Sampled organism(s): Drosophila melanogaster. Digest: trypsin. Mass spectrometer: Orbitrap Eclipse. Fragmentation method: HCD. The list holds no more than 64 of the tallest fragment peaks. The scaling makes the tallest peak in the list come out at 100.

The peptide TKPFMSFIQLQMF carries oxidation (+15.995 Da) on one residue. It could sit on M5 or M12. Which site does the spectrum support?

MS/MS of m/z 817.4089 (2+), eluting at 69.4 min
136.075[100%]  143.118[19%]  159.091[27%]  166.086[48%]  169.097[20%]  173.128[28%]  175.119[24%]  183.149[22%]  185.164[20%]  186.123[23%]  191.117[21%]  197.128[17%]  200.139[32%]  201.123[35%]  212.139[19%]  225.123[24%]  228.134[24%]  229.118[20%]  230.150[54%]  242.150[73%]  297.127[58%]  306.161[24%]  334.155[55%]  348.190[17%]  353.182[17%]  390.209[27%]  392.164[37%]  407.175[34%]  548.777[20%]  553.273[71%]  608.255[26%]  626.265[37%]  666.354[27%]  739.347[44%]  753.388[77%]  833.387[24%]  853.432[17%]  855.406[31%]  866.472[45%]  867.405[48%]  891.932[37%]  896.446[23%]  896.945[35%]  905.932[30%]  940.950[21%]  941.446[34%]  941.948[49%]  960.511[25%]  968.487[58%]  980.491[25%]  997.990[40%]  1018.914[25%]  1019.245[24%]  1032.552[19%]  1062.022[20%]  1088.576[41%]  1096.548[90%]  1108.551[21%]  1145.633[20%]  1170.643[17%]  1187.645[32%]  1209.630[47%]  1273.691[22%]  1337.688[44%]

The site turns out to be M5: TKPFM(+15.99)SFIQLQMF. M5 accounts for y2 at 297.127, b8 at 968.487 and b9 at 1096.548, which M12 cannot do.

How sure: almost certain
Fragment matches:
166.086  y1
212.139  b2-18
230.150  b2
297.127  y2
348.190  int SFI
392.164  int PFM(+15.99)
407.175  y3-18
548.777  b9(2+)
626.265  int PFM(+15.99)SF
739.347  int PFM(+15.99)SFI
855.406  b7
968.487  b8
1032.552  b9-64
1096.548  b9
1145.633  b10-64
1209.630  b10
1273.691  b11-64
1337.688  b11